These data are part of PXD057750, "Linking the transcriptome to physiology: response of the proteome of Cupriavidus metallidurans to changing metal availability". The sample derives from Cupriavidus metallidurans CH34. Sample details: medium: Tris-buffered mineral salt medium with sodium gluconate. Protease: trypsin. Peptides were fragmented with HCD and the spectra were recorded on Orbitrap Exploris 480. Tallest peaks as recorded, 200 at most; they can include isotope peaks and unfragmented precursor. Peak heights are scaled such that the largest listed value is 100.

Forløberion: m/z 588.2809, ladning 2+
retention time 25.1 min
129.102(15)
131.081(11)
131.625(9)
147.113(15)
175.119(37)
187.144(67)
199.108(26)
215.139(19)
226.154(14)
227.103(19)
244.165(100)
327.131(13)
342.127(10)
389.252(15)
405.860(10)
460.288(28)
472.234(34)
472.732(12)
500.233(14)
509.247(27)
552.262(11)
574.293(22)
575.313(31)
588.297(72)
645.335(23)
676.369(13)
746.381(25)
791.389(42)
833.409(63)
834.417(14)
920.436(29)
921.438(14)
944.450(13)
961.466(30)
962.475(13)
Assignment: GTPEDTDATIR (confidence 0.99)
Formula: C47H78N14O21 | Calculated mass: 1174.5466 Da | Share of listed intensity explained: 28% | Bond coverage: 8 of 10 | From protein: ABC-type transporter, auxilary periplasmic component involved in toluene tolerance (ttg2D, Q1LI99) | Precursor neutral mass: 1174.547 Da | Order taken from the database: G1-T2, T9-I10
Identified fragments:
791.389  y7
175.119  y1
575.313  y5
920.436  y8
460.288  y4
509.247  y9++
389.252  y3
921.438  y8 isotope
676.369  y6
131.081  a2
342.127  PED internal